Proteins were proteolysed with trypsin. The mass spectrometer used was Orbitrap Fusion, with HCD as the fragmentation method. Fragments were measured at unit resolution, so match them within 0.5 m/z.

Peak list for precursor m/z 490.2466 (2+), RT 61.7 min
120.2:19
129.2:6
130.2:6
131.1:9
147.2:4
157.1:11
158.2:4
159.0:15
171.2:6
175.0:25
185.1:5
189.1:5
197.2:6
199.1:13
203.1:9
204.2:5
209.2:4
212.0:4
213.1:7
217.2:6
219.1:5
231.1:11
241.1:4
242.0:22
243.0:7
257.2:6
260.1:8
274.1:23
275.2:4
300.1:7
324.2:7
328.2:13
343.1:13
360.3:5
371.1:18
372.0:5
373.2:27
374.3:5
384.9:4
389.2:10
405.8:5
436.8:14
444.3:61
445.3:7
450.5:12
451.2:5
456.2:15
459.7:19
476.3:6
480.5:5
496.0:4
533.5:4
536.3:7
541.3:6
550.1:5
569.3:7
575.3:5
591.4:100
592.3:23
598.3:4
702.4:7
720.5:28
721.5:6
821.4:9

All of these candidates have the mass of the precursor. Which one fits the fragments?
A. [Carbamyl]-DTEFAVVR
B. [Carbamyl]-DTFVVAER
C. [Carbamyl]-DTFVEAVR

Candidate A, [Carbamyl]-DTEFAVVR.

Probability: 90%
Assignments: {"175.0": "y1", "274.1": "y2", "373.2": "y3", "444.3": "y4", "591.4": "y5", "720.5": "y6", "821.4": "y7", "159.0": "b1", "260.1": "b2", "389.2": "b3", "536.3": "b4", "157.1": "y1-H2O", "257.2": "y2-NH3", "702.4": "y6-H2O", "371.1": "b3-H2O", "131.1": "a1", "120.2": "immonium F", "372.0": "b3-H2O iso1", "374.3": "y3 iso1", "445.3": "y4 iso1", "592.3": "y5 iso1", "721.5": "y6 iso1"}